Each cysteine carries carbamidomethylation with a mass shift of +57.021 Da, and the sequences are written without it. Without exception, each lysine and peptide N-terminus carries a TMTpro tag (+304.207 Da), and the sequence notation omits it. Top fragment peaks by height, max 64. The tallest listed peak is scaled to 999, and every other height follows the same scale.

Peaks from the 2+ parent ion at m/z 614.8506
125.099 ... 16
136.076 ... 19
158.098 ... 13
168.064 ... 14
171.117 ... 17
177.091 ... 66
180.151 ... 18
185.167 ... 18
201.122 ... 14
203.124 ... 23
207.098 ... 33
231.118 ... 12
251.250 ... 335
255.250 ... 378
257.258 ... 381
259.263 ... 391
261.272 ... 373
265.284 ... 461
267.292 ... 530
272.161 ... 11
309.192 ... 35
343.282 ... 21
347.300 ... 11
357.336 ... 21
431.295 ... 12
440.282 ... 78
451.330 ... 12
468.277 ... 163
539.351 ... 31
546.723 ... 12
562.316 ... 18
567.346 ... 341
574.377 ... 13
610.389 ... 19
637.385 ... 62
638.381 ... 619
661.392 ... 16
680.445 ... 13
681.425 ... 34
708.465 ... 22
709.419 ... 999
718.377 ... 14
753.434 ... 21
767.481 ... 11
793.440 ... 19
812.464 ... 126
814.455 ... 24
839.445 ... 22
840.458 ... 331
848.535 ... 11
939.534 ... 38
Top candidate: YVAAMVLSA
Confidence: highly likely
Other contenders: nothing close
Mods: only the fixed ones | Formula: C50[13C]7H94N10[15N]2O15S | Calculated monoisotopic mass: 1227.6858 Da | Matched intensity: 45% | Cleavages seen: 6 of 8 | Cleavage: one end was not made by the enzyme | Residues the ladder does not order: L7-A9
Interpreted peaks:
468.28 → b1
567.35 → b2
638.38 → b3
709.42 → b4
840.46 → b5
939.53 → b6
272.16 → y3-H2O
440.28 → a1
539.35 → a2
610.39 → a3
681.43 → a4
812.46 → a5
201.12 → LS internal
231.12 → MV internal
136.08 → imm Y

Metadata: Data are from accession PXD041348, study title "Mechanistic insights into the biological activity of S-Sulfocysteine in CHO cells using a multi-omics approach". This one is from Cricetulus griseus. The sample: run type: fraction series; strain: CHO-K1 GS; material: cells; extract: tryptic peptides, high pH reversed-phase fraction; fraction: fraction 3. The digest was prepared with trypsin. The mass spectrometer used for acquisition was timsTOF Pro.